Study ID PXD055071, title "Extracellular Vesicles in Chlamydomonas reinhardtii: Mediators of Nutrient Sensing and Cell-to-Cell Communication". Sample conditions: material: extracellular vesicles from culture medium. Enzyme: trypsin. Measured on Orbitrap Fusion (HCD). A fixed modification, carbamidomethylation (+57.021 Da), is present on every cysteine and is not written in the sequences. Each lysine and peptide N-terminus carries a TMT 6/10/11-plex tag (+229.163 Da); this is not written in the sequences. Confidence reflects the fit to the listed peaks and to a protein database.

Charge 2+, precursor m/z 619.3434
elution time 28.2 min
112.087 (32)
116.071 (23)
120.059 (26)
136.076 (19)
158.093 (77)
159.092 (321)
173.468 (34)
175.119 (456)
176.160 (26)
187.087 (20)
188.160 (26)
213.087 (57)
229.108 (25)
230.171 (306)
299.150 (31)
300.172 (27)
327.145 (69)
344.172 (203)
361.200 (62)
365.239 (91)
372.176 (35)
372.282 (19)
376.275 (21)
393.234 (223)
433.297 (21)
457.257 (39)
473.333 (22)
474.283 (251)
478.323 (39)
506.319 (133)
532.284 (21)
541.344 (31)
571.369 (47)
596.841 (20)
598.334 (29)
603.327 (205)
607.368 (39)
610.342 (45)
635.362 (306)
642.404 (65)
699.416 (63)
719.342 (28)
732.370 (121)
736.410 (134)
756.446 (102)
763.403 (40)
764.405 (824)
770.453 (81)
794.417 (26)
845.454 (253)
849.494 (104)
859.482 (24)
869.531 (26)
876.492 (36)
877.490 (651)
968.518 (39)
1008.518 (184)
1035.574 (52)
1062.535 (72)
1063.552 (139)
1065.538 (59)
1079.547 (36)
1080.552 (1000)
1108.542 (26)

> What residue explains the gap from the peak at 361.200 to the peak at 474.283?
Delta = 113.083; match: leucine or isoleucine (L/I) (residue mass 113.084).

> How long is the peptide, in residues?
Length: 7 residues.

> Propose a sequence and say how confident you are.
YIEELWR, probability 0.98

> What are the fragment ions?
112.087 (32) immonium R-NH3
116.071 (23) ?
120.059 (26) ?
136.076 (19) immonium Y
158.093 (77) y1-NH3+
159.092 (321) immonium W
173.468 (34) ?
175.119 (456) y1+
176.160 (26) ?
187.087 (20) ?
188.160 (26) ?
213.087 (57) ?
229.108 (25) ?
230.171 (306) whole tag
299.150 (31) ?
300.172 (27) int. LW
327.145 (69) ?
344.172 (203) y2-NH3+
361.200 (62) y2+
365.239 (91) a1+
372.176 (35) int. IEE
372.282 (19) ?
376.275 (21) ?
393.234 (223) b1+
433.297 (21) ?
457.257 (39) y3-NH3+
473.333 (22) ?
474.283 (251) y3+
478.323 (39) a2+
506.319 (133) b2+
532.284 (21) ?
541.344 (31) ?
571.369 (47) ?
596.841 (20) ?
598.334 (29) ?
603.327 (205) y4+
607.368 (39) a3+
610.342 (45) precursor-H2O++
635.362 (306) b3+
642.404 (65) ?
699.416 (63) ?
719.342 (28) ?
732.370 (121) y5+
736.410 (134) a4+
756.446 (102) ?
763.403 (40) ?
764.405 (824) b4+
770.453 (81) ?
794.417 (26) ?
845.454 (253) y6+
849.494 (104) a5+
859.482 (24) b5-H2O+
869.531 (26) ?
876.492 (36) ?
877.490 (651) b5+
968.518 (39) ?
1008.518 (184) ?
1035.574 (52) ?
1062.535 (72) ?
1063.552 (139) ?
1065.538 (59) ?
1079.547 (36) ?
1080.552 (1000) ?
1108.542 (26) ?

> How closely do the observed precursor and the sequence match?
The computed m/z is 619.3426; the error is therefore +1.4 ppm.

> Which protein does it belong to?
Ribosomal protein L15 (CHLRE_02g091100v5, A0A2K3E189), residues 34 to 40; the same sequence is also encoded elsewhere (other genes: 1).

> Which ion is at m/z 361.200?
You are looking at y2+ at m/z 361.200, which corresponds to the last 2 residues (WR), charge 1+.